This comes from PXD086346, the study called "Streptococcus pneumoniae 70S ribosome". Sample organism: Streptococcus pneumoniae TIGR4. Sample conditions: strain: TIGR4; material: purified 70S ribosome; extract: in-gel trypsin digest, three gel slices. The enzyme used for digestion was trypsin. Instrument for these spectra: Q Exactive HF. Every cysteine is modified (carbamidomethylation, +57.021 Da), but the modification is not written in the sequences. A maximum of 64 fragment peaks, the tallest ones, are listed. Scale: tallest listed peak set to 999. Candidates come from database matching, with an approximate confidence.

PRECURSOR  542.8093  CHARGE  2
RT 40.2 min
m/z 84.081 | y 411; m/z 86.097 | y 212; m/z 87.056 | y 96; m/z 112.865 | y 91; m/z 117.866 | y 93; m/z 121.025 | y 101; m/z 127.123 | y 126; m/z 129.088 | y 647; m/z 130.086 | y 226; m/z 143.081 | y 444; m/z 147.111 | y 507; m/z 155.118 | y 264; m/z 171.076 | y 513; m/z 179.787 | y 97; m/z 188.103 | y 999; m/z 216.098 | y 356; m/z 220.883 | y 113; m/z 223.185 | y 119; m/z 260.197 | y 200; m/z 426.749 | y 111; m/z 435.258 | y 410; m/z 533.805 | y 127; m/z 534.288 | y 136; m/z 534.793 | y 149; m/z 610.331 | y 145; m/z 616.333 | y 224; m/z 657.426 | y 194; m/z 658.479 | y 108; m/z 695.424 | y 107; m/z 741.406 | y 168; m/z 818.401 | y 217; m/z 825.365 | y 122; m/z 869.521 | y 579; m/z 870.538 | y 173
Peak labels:
- y1 +K, 147.11
- y2 +L, 260.20
- y7, 869.52
- y7(2+), 435.26
- b2 +NT, 216.10
- y1-17, 130.09
- y7-17(2+), 426.75
- a1, 87.06
- a2, 188.10
- precursor-18(2+), 533.81
- precursor-17(2+), 534.29
- int(PDRLQ), 610.33
- Imm-K-17, 84.08
- Imm-L/I, 86.10
- precursor-17(2+) isotope, 534.79
Likeliest peptide: NTPDRLQLK
Conf.: 90%
Other possibilities: nothing close
Chemical formula: C46H81N15O15
Theoretical neutral mass: 1083.6037 Da
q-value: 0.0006
Species: Streptococcus pneumoniae